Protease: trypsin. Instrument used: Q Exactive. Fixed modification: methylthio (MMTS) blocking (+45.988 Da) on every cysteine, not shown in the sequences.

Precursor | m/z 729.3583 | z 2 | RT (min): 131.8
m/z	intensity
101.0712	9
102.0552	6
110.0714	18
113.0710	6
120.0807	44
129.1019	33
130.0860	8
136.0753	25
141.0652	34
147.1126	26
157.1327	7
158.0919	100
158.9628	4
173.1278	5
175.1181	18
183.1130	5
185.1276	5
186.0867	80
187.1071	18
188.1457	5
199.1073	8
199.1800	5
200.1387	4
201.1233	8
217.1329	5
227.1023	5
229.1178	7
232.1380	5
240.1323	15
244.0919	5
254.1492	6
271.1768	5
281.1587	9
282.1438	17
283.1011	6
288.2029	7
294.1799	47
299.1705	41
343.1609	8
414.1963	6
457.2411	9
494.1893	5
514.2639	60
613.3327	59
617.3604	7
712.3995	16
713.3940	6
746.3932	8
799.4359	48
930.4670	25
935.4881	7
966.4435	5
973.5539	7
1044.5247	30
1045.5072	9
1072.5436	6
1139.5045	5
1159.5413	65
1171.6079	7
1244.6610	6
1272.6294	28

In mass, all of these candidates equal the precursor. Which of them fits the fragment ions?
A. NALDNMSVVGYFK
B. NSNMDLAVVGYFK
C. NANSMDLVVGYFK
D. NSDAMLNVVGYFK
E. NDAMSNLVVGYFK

A. Counting the matched b and y ions gives 14 for A, 6 for B, 8 for C, 6 for D and 6 for E.

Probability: 0.99
Ions assigned:
120.0807,immonium F
129.1019,y1-H2O
130.0860,y1-NH3
136.0753,immonium Y
147.1126,y1
157.1327,AL-CO internal
158.0919,a2
185.1276,AL internal
186.0867,b2
187.1071,SV internal
201.1233,LD-CO internal
229.1178,LD internal
271.1768,a3
281.1587,b3-H2O
282.1438,b3-NH3
294.1799,y2
299.1705,b3
343.1609,LDN internal
414.1963,b4
457.2411,y3
514.2639,y4
613.3327,y5
712.3995,y6
799.4359,y7
930.4670,y8
1044.5247,y9
1159.5413,y10
1272.6294,y11